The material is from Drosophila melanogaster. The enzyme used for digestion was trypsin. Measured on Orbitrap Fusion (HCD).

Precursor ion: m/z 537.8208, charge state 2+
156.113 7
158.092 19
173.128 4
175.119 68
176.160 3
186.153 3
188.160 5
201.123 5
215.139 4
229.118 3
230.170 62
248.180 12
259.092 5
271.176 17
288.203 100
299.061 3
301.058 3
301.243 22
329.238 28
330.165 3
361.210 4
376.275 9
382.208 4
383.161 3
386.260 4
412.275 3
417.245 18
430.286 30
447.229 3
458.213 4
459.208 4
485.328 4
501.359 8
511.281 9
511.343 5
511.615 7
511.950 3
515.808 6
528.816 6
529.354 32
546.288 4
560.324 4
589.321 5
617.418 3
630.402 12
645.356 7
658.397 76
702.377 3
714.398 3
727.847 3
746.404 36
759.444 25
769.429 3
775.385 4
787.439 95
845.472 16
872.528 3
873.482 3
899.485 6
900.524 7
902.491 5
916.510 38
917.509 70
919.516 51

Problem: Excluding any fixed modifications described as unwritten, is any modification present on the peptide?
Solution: Yes. What should be reported: a TMT 6/10/11-plex tag on the N-terminus.

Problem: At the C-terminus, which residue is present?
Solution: Arginine (R).

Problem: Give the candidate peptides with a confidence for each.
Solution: [TMT6plex]-VTVEELR - 0.99

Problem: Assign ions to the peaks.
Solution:
288.203,y2+
787.439,b5+
658.397,b4+
175.119,y1+
230.170,intact tag
746.404,y6+
529.354,b3+
430.286,b2+
329.238,b1+
759.444,a5+
301.243,a1+
158.092,y1-NH3+
417.245,y3+
271.176,y2-NH3+
630.402,a4+
501.359,a3+
900.524,b6+
645.356,y5+
528.816,prec-H2O++
259.092,EE internal
201.123,TV internal
511.343,b3-H2O+
546.288,y4+
173.128,TV-CO internal
459.208,TVEE internal
412.275,b2-H2O+
769.429,b5-H2O+
229.118,VE internal
872.528,a6+
330.165,TVE internal

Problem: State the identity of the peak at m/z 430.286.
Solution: The peak at m/z 430.286 is assigned to b2+, which represents the first 2 residues (VT), charge 1+.

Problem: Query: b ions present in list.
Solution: b1, b2, b3, b4, b5 and b6.